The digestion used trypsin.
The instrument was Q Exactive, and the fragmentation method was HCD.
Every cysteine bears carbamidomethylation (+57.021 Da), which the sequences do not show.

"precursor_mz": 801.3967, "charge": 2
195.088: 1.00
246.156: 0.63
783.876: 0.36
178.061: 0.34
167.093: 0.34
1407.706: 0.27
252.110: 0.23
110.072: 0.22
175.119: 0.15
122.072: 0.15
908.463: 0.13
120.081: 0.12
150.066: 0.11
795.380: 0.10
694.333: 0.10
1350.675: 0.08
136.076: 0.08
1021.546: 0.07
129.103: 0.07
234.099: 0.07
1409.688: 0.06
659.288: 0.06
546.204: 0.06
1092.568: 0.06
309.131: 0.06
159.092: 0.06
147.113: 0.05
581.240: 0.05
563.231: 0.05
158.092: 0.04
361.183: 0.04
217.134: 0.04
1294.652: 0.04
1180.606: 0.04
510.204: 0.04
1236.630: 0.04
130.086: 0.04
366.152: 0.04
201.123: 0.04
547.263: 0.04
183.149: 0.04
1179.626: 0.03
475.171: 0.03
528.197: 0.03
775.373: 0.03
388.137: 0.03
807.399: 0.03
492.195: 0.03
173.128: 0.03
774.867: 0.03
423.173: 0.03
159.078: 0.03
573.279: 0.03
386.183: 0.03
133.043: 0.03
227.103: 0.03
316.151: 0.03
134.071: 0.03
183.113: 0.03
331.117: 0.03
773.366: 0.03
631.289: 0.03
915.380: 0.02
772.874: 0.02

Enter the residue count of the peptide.
Length: 16 residues.

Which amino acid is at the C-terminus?
Arginine, written R.

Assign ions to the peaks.
175.119 (y1 +R) | 246.156 (y2 +A) | 361.183 (y3 +D) | 547.263 (y4 +W) | 795.380 (y6 +TF) | 1021.546 (y8 +IL) | 1092.568 (y9 +A) | 1179.626 (y10 +S) | 1236.630 (y11 +G) | 1350.675 (y13 +GG) | 1407.706 (y14 +G) | 772.874 (y15^2 +H) | 195.088 (b2 +GH) | 252.110 (b3 +G) | 309.131 (b4 +G) | 366.152 (b5 +G) | 423.173 (b6 +G) | 510.204 (b7 +S) | 581.240 (b8 +A) | 694.333 (b9 +I) | 807.399 (b10 +L) | 908.463 (b11 +T) | 158.092 (y1-NH3) | 234.099 (b3-H2O) | 492.195 (b7-H2O) | 563.231 (b8-H2O) | 167.093 (a2) | 159.078 (int(SA)) | 110.072 (immonium H) | 120.081 (immonium F) | 159.092 (immonium W)

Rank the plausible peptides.
  GHGGGGSAILTFWDAR 0.99

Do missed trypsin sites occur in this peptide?
The peptide contains none.

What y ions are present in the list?
y1, y2, y3, y4, y6, y8, y9, y10, y11, y13, y14 and y15.